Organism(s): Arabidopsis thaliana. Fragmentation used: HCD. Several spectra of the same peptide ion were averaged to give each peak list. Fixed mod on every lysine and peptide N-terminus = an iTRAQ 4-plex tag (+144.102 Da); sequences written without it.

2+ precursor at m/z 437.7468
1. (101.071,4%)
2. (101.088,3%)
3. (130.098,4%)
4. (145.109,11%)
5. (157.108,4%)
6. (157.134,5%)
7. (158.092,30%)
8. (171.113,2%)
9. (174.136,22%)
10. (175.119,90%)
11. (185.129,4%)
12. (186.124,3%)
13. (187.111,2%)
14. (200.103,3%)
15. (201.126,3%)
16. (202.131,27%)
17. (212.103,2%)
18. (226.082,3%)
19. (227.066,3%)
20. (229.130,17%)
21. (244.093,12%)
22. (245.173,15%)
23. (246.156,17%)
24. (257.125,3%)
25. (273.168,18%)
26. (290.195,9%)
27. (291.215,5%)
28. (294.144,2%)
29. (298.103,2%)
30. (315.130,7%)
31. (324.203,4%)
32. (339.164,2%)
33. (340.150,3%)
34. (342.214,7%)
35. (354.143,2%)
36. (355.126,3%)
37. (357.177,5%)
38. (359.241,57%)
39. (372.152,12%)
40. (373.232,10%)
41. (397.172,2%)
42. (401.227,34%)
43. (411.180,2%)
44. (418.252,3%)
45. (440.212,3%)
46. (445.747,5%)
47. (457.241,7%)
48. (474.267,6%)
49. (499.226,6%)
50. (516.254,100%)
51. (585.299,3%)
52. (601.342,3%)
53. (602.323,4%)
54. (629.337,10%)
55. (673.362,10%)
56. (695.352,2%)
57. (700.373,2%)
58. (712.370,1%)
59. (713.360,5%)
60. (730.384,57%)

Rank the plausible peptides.
GAQDLAR (prob. 0.99)

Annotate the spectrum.
y1 175.119
y2 246.156
y3 359.241
y4 474.267
y5 602.323
y6 673.362
b1 202.131
b2 273.168
b3 401.227
b4 516.254
b5 629.337
b6 700.373
y1-H2O 157.108
y1-NH3 158.092
y2-NH3 229.130
y3-NH3 342.214
y4-NH3 457.241
y5-NH3 585.299
b4-NH3 499.226
a1 174.136
a2 245.173
a3 373.232
a5 601.342
int. LA-CO 157.134
int. LA 185.129
int. AQ 200.103
int. QD 244.093
int. AQD 315.130
int. QDL 357.177
Q immonium 101.071
whole tag 145.109

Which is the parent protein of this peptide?
Rubisco accumulation factor 1.2, chloroplastic (RAF1.2, Q9SR19), residues 190 to 196.

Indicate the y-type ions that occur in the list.
y1, y2, y3, y4, y5 and y6.